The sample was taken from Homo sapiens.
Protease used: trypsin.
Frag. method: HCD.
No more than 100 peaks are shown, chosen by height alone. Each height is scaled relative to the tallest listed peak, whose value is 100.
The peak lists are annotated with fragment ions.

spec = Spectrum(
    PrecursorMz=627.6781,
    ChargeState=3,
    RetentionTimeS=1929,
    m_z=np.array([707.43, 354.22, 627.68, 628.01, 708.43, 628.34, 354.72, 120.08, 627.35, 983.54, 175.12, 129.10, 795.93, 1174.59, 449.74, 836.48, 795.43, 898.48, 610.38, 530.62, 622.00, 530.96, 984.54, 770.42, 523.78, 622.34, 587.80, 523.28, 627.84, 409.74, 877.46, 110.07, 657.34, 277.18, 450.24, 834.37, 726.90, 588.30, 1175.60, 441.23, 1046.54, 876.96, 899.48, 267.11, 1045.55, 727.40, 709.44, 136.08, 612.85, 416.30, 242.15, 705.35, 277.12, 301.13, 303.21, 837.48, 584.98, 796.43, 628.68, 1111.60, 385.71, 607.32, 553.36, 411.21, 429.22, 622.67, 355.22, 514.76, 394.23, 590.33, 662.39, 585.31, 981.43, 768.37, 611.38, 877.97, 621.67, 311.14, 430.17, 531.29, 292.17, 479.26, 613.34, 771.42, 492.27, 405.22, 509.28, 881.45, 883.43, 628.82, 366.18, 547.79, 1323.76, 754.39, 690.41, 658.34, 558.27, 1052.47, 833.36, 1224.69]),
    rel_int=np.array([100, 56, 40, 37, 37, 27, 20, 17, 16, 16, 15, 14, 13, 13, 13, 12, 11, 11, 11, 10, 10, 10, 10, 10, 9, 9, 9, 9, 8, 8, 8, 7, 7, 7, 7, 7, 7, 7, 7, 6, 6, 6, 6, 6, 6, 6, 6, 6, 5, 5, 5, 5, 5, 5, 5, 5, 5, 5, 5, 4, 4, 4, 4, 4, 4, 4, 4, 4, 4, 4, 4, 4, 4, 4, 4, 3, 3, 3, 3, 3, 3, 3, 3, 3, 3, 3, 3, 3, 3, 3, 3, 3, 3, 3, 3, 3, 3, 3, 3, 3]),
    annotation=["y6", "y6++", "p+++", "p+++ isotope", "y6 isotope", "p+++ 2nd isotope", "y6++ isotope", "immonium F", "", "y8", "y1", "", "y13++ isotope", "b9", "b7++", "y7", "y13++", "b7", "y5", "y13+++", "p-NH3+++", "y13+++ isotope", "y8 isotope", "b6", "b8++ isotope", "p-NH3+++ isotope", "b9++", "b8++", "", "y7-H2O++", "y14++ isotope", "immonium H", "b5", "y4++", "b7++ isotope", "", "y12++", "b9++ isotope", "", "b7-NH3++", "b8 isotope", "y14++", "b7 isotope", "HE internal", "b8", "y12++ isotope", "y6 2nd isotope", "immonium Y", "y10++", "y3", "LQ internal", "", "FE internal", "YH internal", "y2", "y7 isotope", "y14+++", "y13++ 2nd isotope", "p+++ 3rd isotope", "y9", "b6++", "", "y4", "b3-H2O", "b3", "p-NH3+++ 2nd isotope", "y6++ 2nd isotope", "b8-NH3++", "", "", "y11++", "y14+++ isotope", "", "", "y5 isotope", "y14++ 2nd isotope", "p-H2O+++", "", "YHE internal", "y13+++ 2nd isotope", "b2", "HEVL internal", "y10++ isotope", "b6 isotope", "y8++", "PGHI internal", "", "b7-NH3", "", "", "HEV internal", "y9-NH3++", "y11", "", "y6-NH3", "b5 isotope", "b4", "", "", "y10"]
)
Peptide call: KYHEVLQFEPGHIKR - 99%
Modifications: none
Chemical formula: C87H133N25O22
Theoretical neutral mass: 1880.0057 Da
Precursor error: +3.6 ppm
Intensity explained: 89%
Bond coverage: 14 of 14
Protein: Platelet-derived growth factor D (PDGFD, Q9GZP0)
Measured neutral mass: 1880.012 Da